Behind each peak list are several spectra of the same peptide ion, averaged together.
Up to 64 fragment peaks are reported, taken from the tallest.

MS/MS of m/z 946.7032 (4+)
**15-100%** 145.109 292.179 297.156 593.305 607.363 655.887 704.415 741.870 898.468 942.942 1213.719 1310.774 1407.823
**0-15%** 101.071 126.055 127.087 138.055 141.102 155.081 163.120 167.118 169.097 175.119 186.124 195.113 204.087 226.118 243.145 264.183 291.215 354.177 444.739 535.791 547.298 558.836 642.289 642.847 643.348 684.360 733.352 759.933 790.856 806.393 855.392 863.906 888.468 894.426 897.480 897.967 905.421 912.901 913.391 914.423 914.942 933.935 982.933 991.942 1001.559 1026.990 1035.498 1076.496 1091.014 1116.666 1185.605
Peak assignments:
  175.12 y(1) +R
  547.30 y(5)
  1116.67 y(9)
  558.84 y(9)(2+)
  1213.72 y(10) +P
  607.36 y(10)(2+)
  1310.77 y(11) +P
  655.89 y(11)(2+)
  1407.82 y(12) +P
  704.42 y(12)(2+)
  292.18 b(1) +[iTRAQ4plex]-F
  888.47 b(6)
  444.74 b(6)(2+)
  1001.56 b(7) +L
  642.29 b(9)(2+) +S[Phospho]D
  759.93 y(13)-NH3(2+)
  535.79 b(8)-H3PO4(2+)
  1185.61 b(9)-H3PO4
  593.31 b(9)-H3PO4(2+)
  733.35 b(11)-H3PO4(2+)
  790.86 b(12)-H3PO4(2+)
  912.90 b(14)-H3PO4(2+)
  264.18 a(1)
  127.09 int. GP-CO
  141.10 int. PA-CO
  155.08 int. GP
  167.12 int. PP-CO
  169.10 int. PA
  195.11 int. PP
  226.12 int. QP
  297.16 int. PAQ
  354.18 int. GPAQ
  101.07 imm. Q
  145.11 intact tag
  913.39 b(14)-H3PO4(2+) iso1
Top hit: [iTRAQ4plex]-FPVREDLS[Phospho]DVT[Phospho]DEDTGPAQPPPPSK[iTRAQ4plex]LPGAFR
P(correct): 0.98
Modified residues: an iTRAQ 4-plex tag on the N-terminus, phosphorylation on S8, phosphorylation on T11 and an iTRAQ 4-plex tag on K25 | Elemental formula: C156[13C]6H253N41[15N]2O57P2 | Calculated monoisotopic mass: 3782.7838 Da | Backbone bonds with an ion: 10 of 30 | Source protein: Rab-like protein 6 (Rabl6, Q5U3K5) | Protein positions: 587-617 | Species: Mus musculus | Residues whose order the peaks leave open: P2-D6, S8-D9, V10-Q19, P23-L26, P27-F30

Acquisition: Sample: Mus musculus. Fragmentation mode: HCD.